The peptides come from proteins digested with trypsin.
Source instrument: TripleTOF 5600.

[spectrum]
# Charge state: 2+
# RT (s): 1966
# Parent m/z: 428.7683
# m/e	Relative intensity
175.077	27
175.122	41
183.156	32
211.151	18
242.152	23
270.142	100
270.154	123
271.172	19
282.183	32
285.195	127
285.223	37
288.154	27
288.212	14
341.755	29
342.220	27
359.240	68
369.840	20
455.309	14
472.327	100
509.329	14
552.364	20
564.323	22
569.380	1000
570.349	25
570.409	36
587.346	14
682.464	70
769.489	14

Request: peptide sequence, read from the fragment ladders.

The neutral mass is 855.522 Da for the 2+ precursor at m/z 428.7683.

y series, read from the C-terminus, beginning at water plus a proton (19.018):
y1 175.122: +156.104 = R
y2 288.212: +113.090 = L/I
y3 359.240: +71.028 = A
y4 472.327: +113.087 = L/I
y5 569.380: +97.053 = P
y6 682.464: +113.084 = L/I
y7 769.489: +87.025 = S
Gap from the last y ion to MH+: 87.04 = S

We read the b series from the N-terminus, starting from a proton (1.007):
b2 175.077: +174.070 = perhaps S + S
b3 288.154: +113.077 = L/I

The matched peptide is SSIPLALR, calculated mass 855.518 Da. The masses do not tell L from I, so that choice is not read from the ladders.

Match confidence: confident
Matched peaks: 175.12 = y1+; 288.21 = y2+; 359.24 = y3+; 472.33 = y4+; 569.38 = y5+; 285.20 = y5++; 682.46 = y6+; 769.49 = y7+; 175.08 = b2+; 288.15 = b3+; 271.17 = y2-NH3+; 342.22 = y3-NH3+; 455.31 = y4-NH3+; 552.36 = y5-NH3+; 270.14 = b3-H2O+; 282.18 = internal-PLA